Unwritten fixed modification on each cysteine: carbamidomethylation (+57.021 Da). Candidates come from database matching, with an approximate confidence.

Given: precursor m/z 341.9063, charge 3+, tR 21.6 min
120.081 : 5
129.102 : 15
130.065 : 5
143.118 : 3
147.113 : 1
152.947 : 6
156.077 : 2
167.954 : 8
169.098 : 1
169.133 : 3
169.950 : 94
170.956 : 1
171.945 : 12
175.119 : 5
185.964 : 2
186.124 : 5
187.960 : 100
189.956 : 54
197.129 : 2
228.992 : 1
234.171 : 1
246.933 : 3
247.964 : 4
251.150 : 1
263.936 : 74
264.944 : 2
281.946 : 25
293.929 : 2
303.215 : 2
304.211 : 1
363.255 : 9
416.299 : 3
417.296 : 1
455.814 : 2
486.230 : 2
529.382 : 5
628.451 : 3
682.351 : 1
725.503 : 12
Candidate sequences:
#1 LGKPVLLKR [90%]
Modifications: none; Elemental formula: C48H90N14O10; Calculated mass: 1022.6964 Da; Explained intensity: 10%; Bond coverage: 7 of 8; Order not shown by the fragments: G2-K3
Assignments: 725.50 y6; 363.26 y6²⁺; 529.38 y4; 175.12 y1; 416.30 y3; 143.12 a2; 628.45 y5; 455.81 y8²⁺; 303.22 y2; 304.21 y8³⁺

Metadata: Sample conditions: organism: Metallosphaera javensis; material: whole cells; treatment: none (host monoculture). Digest: trypsin. The instrument was Orbitrap Exploris 480, and the fragmentation method was HCD.